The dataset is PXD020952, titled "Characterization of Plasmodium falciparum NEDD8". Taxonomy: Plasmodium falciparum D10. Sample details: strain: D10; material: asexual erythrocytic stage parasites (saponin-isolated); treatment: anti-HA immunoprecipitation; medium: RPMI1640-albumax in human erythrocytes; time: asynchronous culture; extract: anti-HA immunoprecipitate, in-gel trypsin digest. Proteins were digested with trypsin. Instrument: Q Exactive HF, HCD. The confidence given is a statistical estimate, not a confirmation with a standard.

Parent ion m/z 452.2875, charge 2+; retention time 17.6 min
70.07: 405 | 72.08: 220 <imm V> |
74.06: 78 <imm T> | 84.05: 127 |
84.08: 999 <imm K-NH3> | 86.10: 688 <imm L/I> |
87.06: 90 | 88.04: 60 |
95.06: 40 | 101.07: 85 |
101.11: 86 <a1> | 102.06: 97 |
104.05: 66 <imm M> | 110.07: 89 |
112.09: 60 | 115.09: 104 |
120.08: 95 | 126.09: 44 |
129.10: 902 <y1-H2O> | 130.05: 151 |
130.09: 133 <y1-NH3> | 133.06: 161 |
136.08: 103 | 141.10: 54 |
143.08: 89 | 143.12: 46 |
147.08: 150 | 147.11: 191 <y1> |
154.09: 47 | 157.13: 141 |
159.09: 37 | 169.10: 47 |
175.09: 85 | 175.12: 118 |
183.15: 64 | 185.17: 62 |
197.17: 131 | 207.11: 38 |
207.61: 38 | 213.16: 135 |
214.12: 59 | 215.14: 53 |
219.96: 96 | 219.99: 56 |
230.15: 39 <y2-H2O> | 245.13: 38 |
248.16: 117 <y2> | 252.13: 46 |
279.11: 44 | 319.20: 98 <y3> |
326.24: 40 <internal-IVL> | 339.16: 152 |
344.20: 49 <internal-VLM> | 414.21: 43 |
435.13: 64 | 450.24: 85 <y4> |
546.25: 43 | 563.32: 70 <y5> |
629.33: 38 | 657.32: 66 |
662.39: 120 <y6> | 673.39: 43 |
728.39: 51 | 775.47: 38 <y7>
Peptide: KIVLMATK
Probability: 99%
Modifications: none | Chemical formula: C41H78N10O10S | Calculated monoisotopic mass: 902.5623 Da | Precursor error: -2.1 ppm | Bonds covered: 7 of 7 | Taxon: Plasmodium falciparum